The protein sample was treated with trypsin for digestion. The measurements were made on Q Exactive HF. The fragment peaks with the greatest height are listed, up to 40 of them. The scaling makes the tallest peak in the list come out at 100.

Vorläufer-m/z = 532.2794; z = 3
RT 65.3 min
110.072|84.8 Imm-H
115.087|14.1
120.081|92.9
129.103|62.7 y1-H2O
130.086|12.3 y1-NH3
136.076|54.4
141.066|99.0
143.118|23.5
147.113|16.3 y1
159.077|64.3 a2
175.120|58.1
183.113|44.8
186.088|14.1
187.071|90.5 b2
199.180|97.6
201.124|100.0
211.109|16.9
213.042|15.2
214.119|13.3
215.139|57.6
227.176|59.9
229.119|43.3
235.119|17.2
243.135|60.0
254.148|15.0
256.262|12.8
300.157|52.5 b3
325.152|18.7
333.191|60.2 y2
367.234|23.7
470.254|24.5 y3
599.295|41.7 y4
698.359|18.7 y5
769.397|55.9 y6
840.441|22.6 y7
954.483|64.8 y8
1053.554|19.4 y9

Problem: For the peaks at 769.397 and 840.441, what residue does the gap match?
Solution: Peak-to-peak difference 71.044; matches alanine (A), residue mass 71.037.

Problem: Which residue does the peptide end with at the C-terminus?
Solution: Lysine, K.

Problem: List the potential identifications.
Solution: ADLIEVNAAVEHWK [high]

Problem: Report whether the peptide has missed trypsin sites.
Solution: The peptide contains none.